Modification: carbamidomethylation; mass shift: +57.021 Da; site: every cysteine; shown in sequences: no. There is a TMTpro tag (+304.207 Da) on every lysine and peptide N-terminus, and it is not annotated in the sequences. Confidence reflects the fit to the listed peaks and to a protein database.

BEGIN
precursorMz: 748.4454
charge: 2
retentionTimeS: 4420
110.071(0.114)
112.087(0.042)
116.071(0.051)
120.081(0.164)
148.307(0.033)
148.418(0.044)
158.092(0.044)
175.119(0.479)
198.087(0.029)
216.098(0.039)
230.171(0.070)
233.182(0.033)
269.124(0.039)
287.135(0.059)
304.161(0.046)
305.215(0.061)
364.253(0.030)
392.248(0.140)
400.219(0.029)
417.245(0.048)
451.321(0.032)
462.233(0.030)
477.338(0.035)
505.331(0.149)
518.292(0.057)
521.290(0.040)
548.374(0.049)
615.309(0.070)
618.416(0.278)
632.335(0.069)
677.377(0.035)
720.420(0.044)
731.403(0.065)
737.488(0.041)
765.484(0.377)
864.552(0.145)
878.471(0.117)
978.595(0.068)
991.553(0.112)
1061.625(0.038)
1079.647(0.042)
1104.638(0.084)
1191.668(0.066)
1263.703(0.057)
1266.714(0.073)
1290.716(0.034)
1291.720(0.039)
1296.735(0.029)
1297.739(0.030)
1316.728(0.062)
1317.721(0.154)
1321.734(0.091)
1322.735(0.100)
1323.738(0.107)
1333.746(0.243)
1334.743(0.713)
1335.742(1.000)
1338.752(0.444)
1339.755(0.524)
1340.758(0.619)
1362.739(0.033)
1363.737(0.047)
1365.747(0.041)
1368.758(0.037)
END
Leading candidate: SLLFVNTLER
P(correct): 0.99
Next best: none in contention
Formula: C62[13C]7H115N15[15N]2O19; Theoretical neutral mass: 1494.8731 Da; Intensity explained: 36%; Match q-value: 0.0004; Source protein: Probable ATP-dependent RNA helicase DDX56 (DDX56, Q9NY93); Protein positions: 261-270; Observed mass: 1494.876 Da; Stretches of unproven order: none
Ions assigned: y1+ = 175.12, b4+ = 765.48, b3+ = 618.42, imm. F = 120.08, b2+ = 505.33, b5+ = 864.55, b1+ = 392.25, y7+ = 878.47, y8+ = 991.55, y9+ = 1104.64, y5-NH3+ = 615.31, y5+ = 632.34, b6+ = 978.60, y6+ = 731.40, intact tag = 305.22, y2-NH3+ = 287.14, y4+ = 518.29, y3+ = 417.25, y2+ = 304.16, y1-NH3+ = 158.09, imm. R-NH3 = 112.09, b7+ = 1079.65, a4+ = 737.49, b7-H2O+ = 1061.63, a2+ = 477.34, a1+ = 364.25, internal FVNT = 462.23, y3-NH3+ = 400.22

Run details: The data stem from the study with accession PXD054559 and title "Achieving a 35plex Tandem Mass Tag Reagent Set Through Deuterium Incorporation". Sample species: Homo sapiens. Recorded for this sample: material: cells. Digestion of the proteins employed trypsin. Precursors were fragmented using HCD.